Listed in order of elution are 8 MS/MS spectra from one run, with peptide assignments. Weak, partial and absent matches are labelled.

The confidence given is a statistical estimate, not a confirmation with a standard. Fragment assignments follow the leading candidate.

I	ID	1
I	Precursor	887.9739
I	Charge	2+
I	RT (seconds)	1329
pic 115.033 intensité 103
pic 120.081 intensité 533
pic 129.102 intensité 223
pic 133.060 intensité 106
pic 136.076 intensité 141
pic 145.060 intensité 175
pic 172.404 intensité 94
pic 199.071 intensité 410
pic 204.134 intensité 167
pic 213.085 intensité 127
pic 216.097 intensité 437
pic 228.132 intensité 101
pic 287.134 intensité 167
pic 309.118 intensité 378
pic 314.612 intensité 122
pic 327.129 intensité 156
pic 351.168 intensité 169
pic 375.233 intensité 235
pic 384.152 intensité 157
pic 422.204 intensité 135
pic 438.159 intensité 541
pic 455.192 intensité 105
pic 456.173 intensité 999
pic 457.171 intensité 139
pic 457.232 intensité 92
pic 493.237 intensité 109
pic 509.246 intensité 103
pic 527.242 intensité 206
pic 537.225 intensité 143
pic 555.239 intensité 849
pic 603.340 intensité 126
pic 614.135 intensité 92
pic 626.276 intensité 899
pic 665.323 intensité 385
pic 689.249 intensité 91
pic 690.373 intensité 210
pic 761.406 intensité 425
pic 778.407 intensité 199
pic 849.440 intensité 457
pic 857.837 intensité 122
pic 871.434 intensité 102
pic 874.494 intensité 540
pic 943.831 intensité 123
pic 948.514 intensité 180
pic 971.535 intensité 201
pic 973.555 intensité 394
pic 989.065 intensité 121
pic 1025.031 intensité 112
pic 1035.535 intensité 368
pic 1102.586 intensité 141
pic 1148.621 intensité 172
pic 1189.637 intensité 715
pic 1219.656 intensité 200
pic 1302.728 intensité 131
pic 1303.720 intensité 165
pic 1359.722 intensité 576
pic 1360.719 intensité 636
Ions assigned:
  375.233 y3 +ISR
  603.340 y5 +LD
  690.373 y6 +S
  761.406 y7 +A
  874.494 y8 +L
  973.555 y9 +V
  1102.586 y10 +E
  1189.637 y11 +S
  1302.728 y12 +L
  1359.722 y13 +G
  145.060 b2 +SG
  216.097 b3 +A
  287.134 b4 +A
  455.192 b6-NH3
  1360.719 y13 isotope
Match: SGAAQGLSEVLASLDISR with an M+1 precursor
Chance of being right: 99%
Other contenders: none in contention
Chemical formula: C74H128N22O28
Monoisotopic mass: 1772.9268 Da
Matched intensity: 33%
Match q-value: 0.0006
Order not shown by the fragments: S1-G2, L14-D15, I16-R18

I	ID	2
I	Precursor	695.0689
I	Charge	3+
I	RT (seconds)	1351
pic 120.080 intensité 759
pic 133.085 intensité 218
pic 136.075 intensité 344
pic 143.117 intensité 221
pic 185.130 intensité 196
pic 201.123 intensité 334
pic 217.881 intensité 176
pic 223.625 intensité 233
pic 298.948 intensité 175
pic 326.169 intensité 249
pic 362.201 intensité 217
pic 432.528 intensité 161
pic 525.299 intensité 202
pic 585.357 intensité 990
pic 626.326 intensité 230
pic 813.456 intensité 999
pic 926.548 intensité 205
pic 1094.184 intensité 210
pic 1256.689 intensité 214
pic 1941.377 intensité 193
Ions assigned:
  585.357 y5
  813.456 y7 +VE
  926.548 y8 +I
  201.123 b2 +IS
  525.299 b6-H2O
  185.130 AL internal
  326.169 VEP internal
Match: ISVATALSGLGNAIVEPEVLK with an M+2 precursor
Chance of being right: 60%
Other contenders: none in contention

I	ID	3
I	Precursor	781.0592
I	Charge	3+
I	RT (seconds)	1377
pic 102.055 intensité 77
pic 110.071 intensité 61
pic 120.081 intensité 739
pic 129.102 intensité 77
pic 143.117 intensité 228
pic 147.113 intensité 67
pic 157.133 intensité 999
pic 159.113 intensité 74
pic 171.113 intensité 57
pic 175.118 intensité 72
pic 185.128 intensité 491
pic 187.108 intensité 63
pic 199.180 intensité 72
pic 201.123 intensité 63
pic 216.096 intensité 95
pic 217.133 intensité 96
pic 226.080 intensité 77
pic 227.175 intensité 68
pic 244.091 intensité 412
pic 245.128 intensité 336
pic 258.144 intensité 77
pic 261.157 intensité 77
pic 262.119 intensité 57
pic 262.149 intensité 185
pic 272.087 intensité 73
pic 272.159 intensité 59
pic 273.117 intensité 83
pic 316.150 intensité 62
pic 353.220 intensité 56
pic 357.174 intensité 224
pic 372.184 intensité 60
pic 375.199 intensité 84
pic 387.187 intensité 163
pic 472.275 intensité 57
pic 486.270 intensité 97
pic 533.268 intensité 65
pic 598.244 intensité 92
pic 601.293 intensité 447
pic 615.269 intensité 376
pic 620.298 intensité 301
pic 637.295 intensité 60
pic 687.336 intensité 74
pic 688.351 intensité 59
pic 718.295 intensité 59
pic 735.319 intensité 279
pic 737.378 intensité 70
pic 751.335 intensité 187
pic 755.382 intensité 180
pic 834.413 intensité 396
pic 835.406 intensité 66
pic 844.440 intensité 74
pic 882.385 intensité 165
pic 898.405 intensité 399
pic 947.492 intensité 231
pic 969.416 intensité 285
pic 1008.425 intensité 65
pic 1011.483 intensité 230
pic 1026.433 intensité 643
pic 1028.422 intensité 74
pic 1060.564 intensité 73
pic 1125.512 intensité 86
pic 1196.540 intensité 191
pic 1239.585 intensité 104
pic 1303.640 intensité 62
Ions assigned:
  147.113 y1 +K
  261.157 y2 +N
  375.199 y3 +N
  533.268 y5 +SA
  620.298 y6 +S
  735.319 y7 +D
  882.385 y8 +F
  969.416 y9 +S
  1026.433 y10 +G
  1125.512 y11 +V
  1196.540 y12 +A
  185.128 b2 +AI
  272.159 b3 +S
  387.187 b4 +D
  844.440 b9
  129.102 y1-H2O
  718.295 y7-NH3
  1008.425 y10-H2O
  755.382 b8-H2O
  157.133 a2
  143.117 VA-CO internal
  159.113 SV-CO internal
  171.113 VA internal
  187.108 SV internal
  201.123 IS internal
  258.144 SVA internal
  273.117 SAN internal
  316.150 ISD internal
  120.081 immonium F
Match: AISDLSSVALSVAVGSFDSSANNK with an M+2 precursor
Chance of being right: 90%
Other contenders: none in contention
Chemical formula: C99H163N27O38
Monoisotopic mass: 2338.1652 Da
Matched intensity: 53%
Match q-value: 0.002
Order not shown by the fragments: A1-I2, L5-A9, L10-V12, S20-A21

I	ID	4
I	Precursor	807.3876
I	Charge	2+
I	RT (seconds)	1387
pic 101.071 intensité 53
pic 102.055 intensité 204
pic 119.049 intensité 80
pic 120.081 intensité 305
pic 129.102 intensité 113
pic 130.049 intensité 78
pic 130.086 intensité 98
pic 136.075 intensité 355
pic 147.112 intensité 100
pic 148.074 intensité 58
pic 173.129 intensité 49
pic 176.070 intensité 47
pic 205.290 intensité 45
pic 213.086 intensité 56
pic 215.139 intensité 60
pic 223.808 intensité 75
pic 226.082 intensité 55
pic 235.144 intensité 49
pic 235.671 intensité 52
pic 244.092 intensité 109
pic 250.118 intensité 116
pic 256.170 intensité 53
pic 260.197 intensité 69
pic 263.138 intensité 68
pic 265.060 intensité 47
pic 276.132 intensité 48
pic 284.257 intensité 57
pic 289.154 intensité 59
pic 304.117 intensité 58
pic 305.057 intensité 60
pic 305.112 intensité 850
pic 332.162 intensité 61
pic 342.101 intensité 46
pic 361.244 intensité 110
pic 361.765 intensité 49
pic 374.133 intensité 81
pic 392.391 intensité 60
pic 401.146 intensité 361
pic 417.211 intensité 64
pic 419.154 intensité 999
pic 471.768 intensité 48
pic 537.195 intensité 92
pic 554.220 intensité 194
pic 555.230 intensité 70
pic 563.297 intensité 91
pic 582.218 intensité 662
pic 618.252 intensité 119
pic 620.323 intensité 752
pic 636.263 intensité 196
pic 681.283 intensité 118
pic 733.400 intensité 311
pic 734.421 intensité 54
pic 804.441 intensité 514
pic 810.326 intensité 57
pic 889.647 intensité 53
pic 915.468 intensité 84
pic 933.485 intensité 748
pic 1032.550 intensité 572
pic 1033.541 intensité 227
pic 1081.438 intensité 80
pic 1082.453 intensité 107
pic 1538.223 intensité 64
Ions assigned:
  147.112 y1 +K
  260.197 y2 +I
  361.244 y3 +T
  563.297 y5 +SD
  620.323 y6 +G
  733.400 y7 +L
  804.441 y8 +A
  933.485 y9 +E
  1032.550 y10 +V
  176.070 b1 +(+27.99)-F
  305.112 b2 +E
  419.154 b3 +N
  582.218 b4 +Y
  681.283 b5 +V
  810.326 b6 +E
  129.102 y1-H2O
  130.086 y1-NH3
  915.468 y9-H2O
  401.146 b3-H2O
  148.074 a1
  554.220 a4
  215.139 TI internal
  226.082 EN-H2O internal
  235.144 YV-CO internal
  244.092 EN internal
  263.138 YV internal
  102.055 immonium E
  120.081 immonium F
  136.075 immonium Y
Match: (+27.99)-FENYVEALGSDTIK
Chance of being right: 90%
Other contenders: none in contention
Chemical formula: C72H108N16O26
Monoisotopic mass: 1612.7621 Da
Matched intensity: 77%
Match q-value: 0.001
Order not shown by the fragments: S10-D11

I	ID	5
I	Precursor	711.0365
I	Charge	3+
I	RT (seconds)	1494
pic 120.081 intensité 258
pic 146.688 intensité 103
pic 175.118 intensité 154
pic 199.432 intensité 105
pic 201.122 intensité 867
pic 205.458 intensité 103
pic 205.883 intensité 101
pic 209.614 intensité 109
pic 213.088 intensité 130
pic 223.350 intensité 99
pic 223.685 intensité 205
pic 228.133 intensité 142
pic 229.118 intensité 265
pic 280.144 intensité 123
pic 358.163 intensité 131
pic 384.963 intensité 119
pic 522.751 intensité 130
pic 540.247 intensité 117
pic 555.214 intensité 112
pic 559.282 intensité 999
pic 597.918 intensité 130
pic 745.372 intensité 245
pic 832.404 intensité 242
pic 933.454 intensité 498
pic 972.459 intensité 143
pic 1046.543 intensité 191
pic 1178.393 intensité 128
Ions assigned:
  175.118 y1 +R
  559.282 y5
  280.144 y5^2+
  745.372 y7 +SV
  832.404 y8 +S
  933.454 y9 +T
  1046.543 y10 +I
  229.118 b2 +DL
  358.163 b3 +E
  201.122 a2
  228.133 NL internal
Match: DLESAIN(+0.98)NLLITSSVPASER with an M+1 precursor
Chance of being right: 45%
Other contenders: DLESAINN(+0.98)LLITSSVPASER with an M+1 precursor (prob. 45%)

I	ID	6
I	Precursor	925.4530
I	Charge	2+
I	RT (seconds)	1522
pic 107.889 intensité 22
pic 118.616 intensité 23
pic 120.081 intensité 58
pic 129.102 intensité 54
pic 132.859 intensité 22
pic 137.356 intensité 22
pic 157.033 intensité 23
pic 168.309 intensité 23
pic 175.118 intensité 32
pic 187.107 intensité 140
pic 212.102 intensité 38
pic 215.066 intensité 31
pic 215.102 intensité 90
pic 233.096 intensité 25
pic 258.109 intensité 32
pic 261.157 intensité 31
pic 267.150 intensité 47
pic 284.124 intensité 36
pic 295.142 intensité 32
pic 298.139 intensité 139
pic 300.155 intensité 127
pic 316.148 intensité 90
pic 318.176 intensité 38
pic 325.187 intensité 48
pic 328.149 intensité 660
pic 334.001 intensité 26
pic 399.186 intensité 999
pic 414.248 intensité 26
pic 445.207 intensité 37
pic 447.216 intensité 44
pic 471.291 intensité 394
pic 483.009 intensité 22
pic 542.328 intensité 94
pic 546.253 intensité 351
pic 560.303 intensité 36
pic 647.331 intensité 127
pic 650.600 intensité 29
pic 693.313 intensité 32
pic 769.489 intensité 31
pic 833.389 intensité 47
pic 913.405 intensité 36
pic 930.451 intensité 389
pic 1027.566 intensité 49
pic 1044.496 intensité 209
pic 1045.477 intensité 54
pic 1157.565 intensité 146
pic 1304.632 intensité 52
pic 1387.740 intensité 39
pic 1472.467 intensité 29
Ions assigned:
  261.157 y2 +NK
  318.176 y3 +G
  447.216 y4 +E
  560.303 y5 +L
  647.331 y6 +S
  833.389 y8 +GE
  930.451 y9 +P
  1044.496 y10 +N
  1157.565 y11 +L
  1304.632 y12 +F
  215.066 b2 +(+27.99)-GE
  328.149 b3 +L
  399.186 b4 +A
  546.253 b5 +F
  693.313 b6 +F
  129.102 y1-H2O
  300.155 a3
  212.102 NP internal
  267.150 FF-CO internal
  284.124 PGE internal
  295.142 FF internal
  325.187 LNP internal
  120.081 immonium F
Match: (+27.99)-GELAFFLNPGESLEGNK
Chance of being right: 90%
Other contenders: none in contention
Chemical formula: C83H124N20O28
Monoisotopic mass: 1848.8894 Da
Matched intensity: 70%
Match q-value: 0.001
Order not shown by the fragments: G1-E2, G10-E11, N16-K17

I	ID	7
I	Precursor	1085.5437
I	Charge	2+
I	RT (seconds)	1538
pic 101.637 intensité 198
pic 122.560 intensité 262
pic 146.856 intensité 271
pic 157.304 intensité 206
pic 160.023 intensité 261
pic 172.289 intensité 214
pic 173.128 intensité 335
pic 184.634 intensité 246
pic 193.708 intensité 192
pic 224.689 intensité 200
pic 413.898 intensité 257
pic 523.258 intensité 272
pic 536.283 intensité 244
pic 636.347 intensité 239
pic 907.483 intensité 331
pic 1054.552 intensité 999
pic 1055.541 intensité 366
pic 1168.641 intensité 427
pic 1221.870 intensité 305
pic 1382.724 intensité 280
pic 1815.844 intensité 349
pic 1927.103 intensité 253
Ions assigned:
  523.258 y4
  636.347 y5 +L
  907.483 y8 +SAI
  1054.552 y9 +F
  1382.724 y12 +SQI
  173.128 a2
Match: TVNN(+0.98)ELDSQIFSAILSFNR with an M+1 precursor
Chance of being right: 50%
Other contenders: TVN(+0.98)NELDSQIFSAILSFNR with an M+1 precursor (prob. 40%)

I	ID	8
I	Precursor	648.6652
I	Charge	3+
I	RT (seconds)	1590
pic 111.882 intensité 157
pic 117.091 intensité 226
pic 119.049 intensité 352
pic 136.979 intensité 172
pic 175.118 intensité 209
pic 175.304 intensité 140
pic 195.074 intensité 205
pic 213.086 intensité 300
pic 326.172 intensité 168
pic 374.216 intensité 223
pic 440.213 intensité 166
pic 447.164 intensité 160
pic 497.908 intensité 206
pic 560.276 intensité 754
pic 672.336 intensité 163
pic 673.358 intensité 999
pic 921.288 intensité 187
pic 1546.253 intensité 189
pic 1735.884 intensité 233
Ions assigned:
  175.118 y1 +R
  374.216 y3 +AQ
  560.276 y5 +AD
  673.358 y6 +I
  213.086 b2 +(+27.99)-SP
  326.172 b3 +L
  440.213 b4 +N
  195.074 b2-H2O
Match: (+27.99)-SPLNLFDTANGLIADAQR
Chance of being right: 35%
Other contenders: S(+27.99)PLNLFDTANGLIADAQR (prob. 5%)

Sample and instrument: The study's record names Dictyostelium discoideum and Salmonella enterica subsp. enterica serovar Typhimurium str. 14028S. Sample conditions: fraction: gel slice 3. Proteins were cut into peptides with trypsin. Precursors were fragmented using HCD; instrument: Q Exactive.